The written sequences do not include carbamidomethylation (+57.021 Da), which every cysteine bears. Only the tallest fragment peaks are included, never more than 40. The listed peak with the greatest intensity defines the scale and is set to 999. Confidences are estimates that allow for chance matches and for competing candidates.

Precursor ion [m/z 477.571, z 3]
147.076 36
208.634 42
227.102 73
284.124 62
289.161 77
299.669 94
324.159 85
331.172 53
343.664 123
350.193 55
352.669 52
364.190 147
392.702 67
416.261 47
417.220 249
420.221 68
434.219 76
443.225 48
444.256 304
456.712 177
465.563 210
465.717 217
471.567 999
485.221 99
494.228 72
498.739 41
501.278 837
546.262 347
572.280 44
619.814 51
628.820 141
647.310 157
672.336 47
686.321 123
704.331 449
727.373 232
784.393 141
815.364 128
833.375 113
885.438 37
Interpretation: SSIRGPEGTEQNR (confident, 99%)
Formula: C56H95N21O23
Matched intensity: 93%
Bond coverage: 11 of 12
Precursor neutral mass: 1429.691 Da
Residues whose order the peaks leave open: N12-R13
Peak assignments:
147.076 36 a2+
208.634 42 unknown
227.102 73 internal PE
284.124 62 internal GPE
289.161 77 y2+
299.669 94 b6++
324.159 85 y5++
331.172 53 unknown
343.664 123 y6-H2O++
350.193 55 unknown
352.669 52 y6++
364.190 147 b7++
392.702 67 b8++
416.261 47 a4+
417.220 249 y3+
420.221 68 unknown
434.219 76 b9-H2O++
443.225 48 b9++
444.256 304 b4+
456.712 177 y8-H2O++
465.563 210 unknown
465.717 217 y8++
471.567 999 p-H2O+++
485.221 99 y9-H2O++
494.228 72 y9++
498.739 41 b10-H2O++
501.278 837 b5+
546.262 347 y4+
572.280 44 y10++
619.814 51 y11-H2O++
628.820 141 y11++
647.310 157 y5+
672.336 47 y12++
686.321 123 y6-H2O+
704.331 449 y6+
727.373 232 b7+
784.393 141 b8+
815.364 128 y7-H2O+
833.375 113 y7+
885.438 37 b9+

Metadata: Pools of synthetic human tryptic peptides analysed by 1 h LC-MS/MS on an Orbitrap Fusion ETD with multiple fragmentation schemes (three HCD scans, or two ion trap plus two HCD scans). Sample details: run type: standard. How were the ions fragmented? By HCD. No biological sample was used; the peptides were synthesised.